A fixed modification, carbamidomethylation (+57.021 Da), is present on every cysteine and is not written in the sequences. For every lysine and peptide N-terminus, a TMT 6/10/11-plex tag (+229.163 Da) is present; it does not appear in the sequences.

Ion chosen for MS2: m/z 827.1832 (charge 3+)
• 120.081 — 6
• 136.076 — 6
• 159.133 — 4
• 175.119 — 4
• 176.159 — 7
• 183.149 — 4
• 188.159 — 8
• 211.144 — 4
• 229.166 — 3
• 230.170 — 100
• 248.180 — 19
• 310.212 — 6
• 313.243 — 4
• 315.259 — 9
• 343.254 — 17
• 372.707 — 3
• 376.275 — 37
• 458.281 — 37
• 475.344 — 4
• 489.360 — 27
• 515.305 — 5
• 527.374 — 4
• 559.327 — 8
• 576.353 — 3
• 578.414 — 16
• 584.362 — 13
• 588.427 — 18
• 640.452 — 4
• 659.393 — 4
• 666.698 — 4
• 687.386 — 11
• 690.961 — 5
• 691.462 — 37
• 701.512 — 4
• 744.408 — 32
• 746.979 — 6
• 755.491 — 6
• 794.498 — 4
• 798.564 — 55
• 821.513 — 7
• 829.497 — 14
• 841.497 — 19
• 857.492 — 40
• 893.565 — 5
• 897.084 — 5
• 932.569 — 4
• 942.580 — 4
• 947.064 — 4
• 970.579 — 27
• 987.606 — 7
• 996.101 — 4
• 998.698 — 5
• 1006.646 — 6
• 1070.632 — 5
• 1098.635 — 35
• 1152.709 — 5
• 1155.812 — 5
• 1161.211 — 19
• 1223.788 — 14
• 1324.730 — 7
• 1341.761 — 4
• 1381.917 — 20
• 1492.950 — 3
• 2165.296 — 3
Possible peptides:
- LDTQGLLQPEKPIVLK (0.99)
Formula: C106[13C]12H202N23[15N]3O30
Calculated mass: 2478.5394 Da
Precursor error: -4.7 ppm
Share of listed intensity explained: 80%
Bonds covered: 14 of 15
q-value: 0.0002
Neutral mass: 2478.528 Da
Annotated peaks: 230.170 [cleaved tag], 798.564 [y5], 857.492 [b6], 691.462 [y8 2+], 376.275 [y1], 458.281 [b2], 1098.635 [b8], 744.408 [b5], 970.579 [b7], 489.360 [y2], 1381.917 [y8], 841.497 [b11 2+], 588.427 [y3], 343.254 [b1], 578.414 [y6 2+], 829.497 [a6], 584.362 [internal PEK], 687.386 [b4], 315.259 [a1], 559.327 [b3], 1324.730 [b10], 821.513 [p-NH3 3+], 755.491 [y9 2+], 746.979 [y9-NH3 2+], 310.212 [internal PIV], 1155.812 [y6], 1070.632 [a8], 897.084 [y12 2+], 893.565 [internal PEKPIV], 942.580 [a7], 211.144 [internal PI], 996.101 [b14 2+], 794.498 [internal PEKPI], 659.393 [a4], 183.149 [internal PI-CO], 701.512 [y4], 1492.950 [y9-NH3]

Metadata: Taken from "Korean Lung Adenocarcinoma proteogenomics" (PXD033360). Sample organism: Homo sapiens. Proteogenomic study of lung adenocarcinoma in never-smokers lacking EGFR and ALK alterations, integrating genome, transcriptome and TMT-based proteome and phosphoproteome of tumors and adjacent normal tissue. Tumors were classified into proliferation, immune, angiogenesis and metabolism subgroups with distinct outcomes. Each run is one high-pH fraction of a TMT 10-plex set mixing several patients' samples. The sample: material: lung tissue; clinical group: never-smoker lung adenocarcinoma without EGFR or ALK alteration; extract: tryptic peptides, high-pH reversed-phase fraction, global proteome; fraction: 17. Digestion enzyme: trypsin. Instrument: Q Exactive; fragmentation: HCD.